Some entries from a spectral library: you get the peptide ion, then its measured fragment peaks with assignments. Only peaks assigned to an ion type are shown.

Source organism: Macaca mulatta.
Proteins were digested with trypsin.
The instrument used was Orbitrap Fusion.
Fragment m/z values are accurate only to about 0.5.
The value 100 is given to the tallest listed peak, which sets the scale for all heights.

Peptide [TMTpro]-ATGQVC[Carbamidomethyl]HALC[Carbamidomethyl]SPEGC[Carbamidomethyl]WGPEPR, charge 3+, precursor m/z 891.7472
529.74	53	b7²⁺
555.26	25	y5
565.25	100	b8²⁺
621.84	94	b9²⁺
662.30	22	b4
701.83	42	b10²⁺
736.35	33	b11-H2O²⁺
741.31	12	y6
745.33	19	b11²⁺
761.40	35	b5
858.35	17	b13²⁺
876.87	14	y15²⁺
921.50	58	b6
922.47	10	b6 M+1
958.35	30	y8
966.89	13	b15²⁺
1059.95	13	b16²⁺
1088.51	14	b17²⁺
1129.53	8	b8
1184.48	91	y10
1185.51	34	y10 M+1
1201.50	42	b19²⁺
1271.53	67	y11
1272.53	28	y11 M+1
1431.48	65	y12
1432.48	43	y12 M+1
1544.66	53	y13
1545.63	26	y13 M+1
1615.64	20	y14
1616.74	13	y14 M+1
Confidence in the match: 0.99

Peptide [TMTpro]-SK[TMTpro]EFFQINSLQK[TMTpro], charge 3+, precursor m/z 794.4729
451.39	58	y1
579.35	80	y2
688.42	81	b6²⁺
692.47	40	y3
744.96	95	b7²⁺
779.43	48	y4
802.00	33	b8²⁺
845.47	53	b9²⁺
893.52	100	y5
902.48	43	b10²⁺
Confidence in the match: 0.98

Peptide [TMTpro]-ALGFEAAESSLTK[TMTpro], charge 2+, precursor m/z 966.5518
376.23	25	b1
451.29	50	y1
489.35	22	b2
546.36	25	b3
552.37	40	y2
665.46	44	y3
693.38	30	b4
752.44	39	y4
822.39	70	b5
823.44	30	b5 M+1
839.46	70	y5
893.44	95	b6
894.36	18	b6 M+1
957.59	100	precursor-H2O²⁺
1039.54	40	y7
1093.50	73	b8
1110.60	63	y8
1111.54	33	y8 M+1
1180.61	36	b9
1239.62	30	y9
1267.49	19	b10
1362.67	23	b11-H2O
1380.62	27	b11
1386.68	19	y10
1443.73	73	y11
1444.72	22	y11 M+1
1481.68	36	b12
1556.74	50	y12
Confidence in the match: 0.99

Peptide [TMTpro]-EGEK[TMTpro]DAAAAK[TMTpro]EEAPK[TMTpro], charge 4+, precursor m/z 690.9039
451.25	19	y1
548.35	100	y2
549.39	14	y2 M+1
584.31	89	b5²⁺
619.33	41	y3
619.78	25	b6²⁺
655.37	35	b7²⁺ or y6²⁺
672.05	22	b11³⁺
714.73	70	y12³⁺ or b12³⁺
726.38	25	y8²⁺ or b9²⁺
748.42	15	y4
761.95	14	y9²⁺
776.75	20	y14³⁺
797.46	57	y10²⁺
877.53	23	y5
Confidence in the match: 0.99